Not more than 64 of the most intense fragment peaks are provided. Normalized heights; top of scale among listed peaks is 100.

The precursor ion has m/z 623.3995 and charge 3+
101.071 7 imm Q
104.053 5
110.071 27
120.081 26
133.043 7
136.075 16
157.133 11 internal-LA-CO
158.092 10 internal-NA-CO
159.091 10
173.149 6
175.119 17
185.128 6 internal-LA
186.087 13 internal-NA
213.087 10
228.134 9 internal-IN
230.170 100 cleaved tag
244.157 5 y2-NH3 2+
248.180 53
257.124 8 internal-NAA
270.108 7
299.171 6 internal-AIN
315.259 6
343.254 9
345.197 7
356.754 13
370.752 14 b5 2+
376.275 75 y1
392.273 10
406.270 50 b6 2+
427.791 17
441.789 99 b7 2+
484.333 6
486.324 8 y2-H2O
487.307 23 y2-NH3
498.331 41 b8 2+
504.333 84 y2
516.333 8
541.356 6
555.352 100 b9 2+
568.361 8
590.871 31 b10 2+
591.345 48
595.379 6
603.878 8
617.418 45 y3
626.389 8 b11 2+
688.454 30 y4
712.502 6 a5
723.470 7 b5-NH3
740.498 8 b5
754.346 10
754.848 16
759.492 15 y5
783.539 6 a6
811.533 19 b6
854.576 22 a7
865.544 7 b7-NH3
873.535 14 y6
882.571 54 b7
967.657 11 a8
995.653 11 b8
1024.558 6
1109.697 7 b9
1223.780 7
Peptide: (tmt)-RLAAVAAINAAIQK(tmt), probability 0.99
PTMs: a TMT 6/10/11-plex tag on the N-terminus and a TMT 6/10/11-plex tag on K14; Molecular formula: C78[13C]8H152N22[15N]2O21; Calculated monoisotopic mass: 1867.1773 Da; Precursor mass error: -0.3 ppm; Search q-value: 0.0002; Protein match: Ras GTPase-activating-like protein IQGAP1 (Iqgap1, Q9JKF1); Taxon: Mus musculus; Order not fixed by the main ion series: R1-V5

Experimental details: This one is from Mus musculus. Sample details: material: primary lung fibroblasts; tmt channels: control, hypoosmotic, hyperosmotic, low temperature, high temperature (duplicates) mixed in one run. Enzymatic digestion was performed using trypsin. Acquisition: HCD on Q Exactive.